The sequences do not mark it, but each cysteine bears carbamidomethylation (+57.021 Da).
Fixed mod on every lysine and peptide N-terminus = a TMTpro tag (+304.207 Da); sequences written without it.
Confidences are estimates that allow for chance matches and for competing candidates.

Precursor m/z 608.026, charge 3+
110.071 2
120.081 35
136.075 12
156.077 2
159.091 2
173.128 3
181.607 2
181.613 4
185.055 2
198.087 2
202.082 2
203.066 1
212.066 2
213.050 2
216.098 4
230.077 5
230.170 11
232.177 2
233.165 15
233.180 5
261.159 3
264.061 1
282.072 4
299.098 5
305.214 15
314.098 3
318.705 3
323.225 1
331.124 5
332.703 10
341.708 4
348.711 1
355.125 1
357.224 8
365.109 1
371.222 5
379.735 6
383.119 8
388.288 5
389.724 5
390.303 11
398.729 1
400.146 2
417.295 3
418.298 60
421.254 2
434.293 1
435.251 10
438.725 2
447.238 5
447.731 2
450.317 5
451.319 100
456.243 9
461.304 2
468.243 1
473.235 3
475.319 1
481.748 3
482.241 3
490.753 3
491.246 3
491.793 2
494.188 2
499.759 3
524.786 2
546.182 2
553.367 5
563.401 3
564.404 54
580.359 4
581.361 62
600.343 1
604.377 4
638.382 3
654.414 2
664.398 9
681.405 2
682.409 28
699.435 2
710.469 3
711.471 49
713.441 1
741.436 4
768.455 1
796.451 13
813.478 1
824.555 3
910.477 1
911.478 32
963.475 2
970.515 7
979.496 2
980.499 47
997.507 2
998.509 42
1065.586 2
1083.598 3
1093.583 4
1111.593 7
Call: LYTNDSIFLK (prob. 99%)
Mods: only the fixed ones
Theoretical neutral mass: 1821.0533 Da
Matched intensity: 75%
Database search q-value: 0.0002
Order taken from the database: none
Peak identities: {"451.319": "y1", "564.404": "y2", "711.471": "y3", "824.555": "y4", "418.298": "b1", "581.361": "b2", "682.409": "b3", "796.451": "b4", "911.478": "b5", "998.509": "b6", "1111.593": "b7", "434.293": "y1-NH3", "664.398": "b3-H2O", "980.499": "b6-H2O", "1093.583": "b7-H2O", "390.303": "a1", "553.367": "a2", "654.414": "a3", "768.455": "a4", "970.515": "a6", "1083.598": "a7", "185.055": "internal-DS-H2O", "198.087": "internal-TN-H2O", "202.082": "internal-ND-CO", "203.066": "internal-DS", "216.098": "internal-TN", "230.077": "internal-ND", "233.165": "internal-IF-CO", "261.159": "internal-IF", "331.124": "internal-TND", "494.188": "internal-YTND", "120.081": "imm(F)", "136.075": "imm(Y)", "305.214": "whole tag"}

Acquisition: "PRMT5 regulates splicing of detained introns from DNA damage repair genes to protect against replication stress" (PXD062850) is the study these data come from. The material is from Homo sapiens. Digestion of the proteins employed trypsin. MS instrument: Orbitrap Eclipse | fragmentation: HCD.